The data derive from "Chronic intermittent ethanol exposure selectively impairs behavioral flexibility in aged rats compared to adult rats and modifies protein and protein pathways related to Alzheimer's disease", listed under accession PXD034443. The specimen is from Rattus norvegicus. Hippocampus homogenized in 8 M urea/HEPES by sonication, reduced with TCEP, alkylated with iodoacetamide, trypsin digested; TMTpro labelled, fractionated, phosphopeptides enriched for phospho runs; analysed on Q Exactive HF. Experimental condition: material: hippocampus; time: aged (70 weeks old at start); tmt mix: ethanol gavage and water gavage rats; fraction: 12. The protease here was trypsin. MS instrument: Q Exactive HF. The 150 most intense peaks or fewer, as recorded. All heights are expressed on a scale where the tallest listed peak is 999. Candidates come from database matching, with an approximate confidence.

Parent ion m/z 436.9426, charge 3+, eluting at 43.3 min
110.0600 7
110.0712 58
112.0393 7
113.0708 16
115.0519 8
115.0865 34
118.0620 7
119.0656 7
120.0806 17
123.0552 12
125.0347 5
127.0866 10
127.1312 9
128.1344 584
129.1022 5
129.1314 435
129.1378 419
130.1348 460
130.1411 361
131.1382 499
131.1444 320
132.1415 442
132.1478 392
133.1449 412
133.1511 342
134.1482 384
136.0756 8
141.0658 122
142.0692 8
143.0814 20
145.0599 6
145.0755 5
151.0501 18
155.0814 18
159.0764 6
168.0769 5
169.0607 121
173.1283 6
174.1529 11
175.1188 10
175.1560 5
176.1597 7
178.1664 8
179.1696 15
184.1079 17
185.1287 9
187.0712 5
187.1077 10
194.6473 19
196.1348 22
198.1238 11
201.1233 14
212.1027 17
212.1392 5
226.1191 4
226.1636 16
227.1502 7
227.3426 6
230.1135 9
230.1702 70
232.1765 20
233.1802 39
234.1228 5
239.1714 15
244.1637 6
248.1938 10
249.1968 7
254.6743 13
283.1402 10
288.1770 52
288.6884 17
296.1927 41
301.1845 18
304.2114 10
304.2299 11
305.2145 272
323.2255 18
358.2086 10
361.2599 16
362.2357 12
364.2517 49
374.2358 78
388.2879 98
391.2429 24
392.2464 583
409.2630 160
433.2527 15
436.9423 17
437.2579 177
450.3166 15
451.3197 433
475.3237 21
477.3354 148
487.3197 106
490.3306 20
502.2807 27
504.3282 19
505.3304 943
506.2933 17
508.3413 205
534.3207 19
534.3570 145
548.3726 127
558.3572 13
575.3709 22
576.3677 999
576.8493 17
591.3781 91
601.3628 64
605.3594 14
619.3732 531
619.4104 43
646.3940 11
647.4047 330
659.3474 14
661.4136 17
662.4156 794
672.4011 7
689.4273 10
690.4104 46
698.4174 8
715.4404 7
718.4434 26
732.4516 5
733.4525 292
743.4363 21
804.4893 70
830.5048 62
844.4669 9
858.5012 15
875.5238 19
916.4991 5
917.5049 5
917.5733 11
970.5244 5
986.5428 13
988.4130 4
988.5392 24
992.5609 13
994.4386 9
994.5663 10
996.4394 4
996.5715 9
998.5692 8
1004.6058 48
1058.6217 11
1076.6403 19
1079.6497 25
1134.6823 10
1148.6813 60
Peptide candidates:
- [TMTpro]-SLAAAT[Dehydrated]GK[TMTpro] - probable
Elemental formula: C46[13C]14H103N11[15N]4O16
Monoisotopic mass: 1307.8058 Da
Explained intensity: 80%
Cleavages seen: 7 of 7
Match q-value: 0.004
Protein match: Somatostatin (Sst, P60042)
Residues: 38-45
Organism: Rattus norvegicus
Neutral mass: 1307.806 Da
Matched peaks: 113.0708 [internal T[Dehydrated]G-28]; 115.0865 [internal AA-28]; 123.0552 [internal T[Dehydrated]G-18]; 127.0866 [internal AT[Dehydrated]-28]; 127.1312 [reporter]; 128.1344 [reporter]; 129.1314 [reporter]; 129.1378 [reporter]; 130.1348 [reporter]; 130.1411 [reporter]; 131.1382 [reporter]; 131.1444 [reporter]; 132.1415 [reporter]; 132.1478 [reporter]; 133.1449 [reporter]; 133.1511 [reporter]; 134.1482 [reporter]; 141.0658 [internal T[Dehydrated]G]; 142.0692 [internal T[Dehydrated]G 13C]; 143.0814 [internal AA]; 155.0814 [internal AT[Dehydrated]]; 185.1287 [internal LA]; 212.1027 [internal AT[Dehydrated]G]; 226.1191 [internal AAT[Dehydrated]]; 226.1636 [y_1^2+]; 254.6743 [y_2^2+]; 283.1402 [internal AAT[Dehydrated]G]; 296.1927 [y_3^2+]; 305.2145 [cleaved tag]; 364.2517 [a_1]; 392.2464 [b_1]; 436.9423 [parent^3+]; 451.3197 [y_1]; 477.3354 [a_2]; 487.3197 [b_2-18]; 490.3306 [y_2-18]; 505.3304 [b_2]; 508.3413 [y_2]; 548.3726 [a_3]; 558.3572 [b_3-18]; 576.3677 [b_3]; 591.3781 [y_3]; 619.4104 [a_4]; 647.4047 [b_4]; 662.4156 [y_4]; 715.4404 [y_5-18]; 718.4434 [b_5]; 733.4525 [y_5]; 804.4893 [y_6]; 830.5048 [a_7]; 858.5012 [b_7]; 917.5733 [y_7]